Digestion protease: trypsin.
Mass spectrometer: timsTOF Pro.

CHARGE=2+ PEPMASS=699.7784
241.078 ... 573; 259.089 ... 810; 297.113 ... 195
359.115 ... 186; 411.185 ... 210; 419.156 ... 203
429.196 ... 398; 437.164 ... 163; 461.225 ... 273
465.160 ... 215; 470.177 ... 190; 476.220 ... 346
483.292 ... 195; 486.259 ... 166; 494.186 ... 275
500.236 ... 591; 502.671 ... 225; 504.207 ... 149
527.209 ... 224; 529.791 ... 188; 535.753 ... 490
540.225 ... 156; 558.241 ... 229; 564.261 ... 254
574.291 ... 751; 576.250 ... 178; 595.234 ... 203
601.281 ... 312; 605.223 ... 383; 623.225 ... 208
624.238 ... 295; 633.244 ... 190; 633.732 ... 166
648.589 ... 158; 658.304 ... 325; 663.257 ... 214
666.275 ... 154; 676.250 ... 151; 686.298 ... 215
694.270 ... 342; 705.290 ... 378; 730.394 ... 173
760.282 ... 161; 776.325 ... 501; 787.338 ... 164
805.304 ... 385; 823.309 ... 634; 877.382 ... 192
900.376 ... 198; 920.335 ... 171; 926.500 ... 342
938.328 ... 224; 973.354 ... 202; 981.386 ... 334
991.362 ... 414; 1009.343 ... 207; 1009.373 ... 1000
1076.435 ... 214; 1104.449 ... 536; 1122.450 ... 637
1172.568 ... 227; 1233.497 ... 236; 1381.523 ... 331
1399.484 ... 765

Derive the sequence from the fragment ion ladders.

The uncharged mass of the precursor at m/z 699.7784 (2+) is 1397.542 Da.

y series, reading in from the C-terminus, initial value water plus a proton (19.018):
y(n) 461.225: +442.207 = a gap, left open
y(n) 576.250: +115.025 = D
y(n) 705.290: +129.040 = E
y(n) 776.325: +71.035 = A
y(n) 877.382: +101.057 = T
Subtracting the last y ion from MH+: 521.17 = a gap, left open

b series, read from the N-terminus, starting from a proton (1.007):
b(n) 465.160: +464.153 = a gap, left open
b(n) 623.225: +158.065 = possibly A + S, or G + T
b(n) 694.270: +71.045 = A
b(n) 823.309: +129.039 = E
b(n) 938.328: +115.019 = D
b(n) 1009.373: +71.045 = A
b(n) 1122.450: +113.077 = L/I
What remains between the final b ion and the whole peptide (MH+, less water)? 258.09 = tentatively E + E

Across the two ladders, b 465.160 to the complement of y 877.382: 57.01 = G

Partial sequence: (464.153 Da)GTAEDAL(258.09 Da). Any L could be I.

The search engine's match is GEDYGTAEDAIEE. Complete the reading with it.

464.153: GEDY, 464.154 by calculation
258.09: EE, 258.085 by calculation
Peptide mass: 1397.547 Da (calculated).

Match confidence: confident
Peak assignments:
- 461.225: y4
- 576.250: y5
- 705.290: y6
- 776.325: y7
- 877.382: y8
- 465.160: b4
- 623.225: b6
- 694.270: b7
- 823.309: b8
- 938.328: b9
- 1009.373: b10
- 1122.450: b11
- 259.089: y2-H2O
- 558.241: y5-H2O
- 605.223: b6-H2O
- 676.250: b7-H2O
- 805.304: b8-H2O
- 920.335: b9-H2O
- 991.362: b10-H2O
- 1104.449: b11-H2O
- 1233.497: b12-H2O
- 437.164: a4
- 595.234: a6
- 666.275: a7
- 429.196: int(EDAI)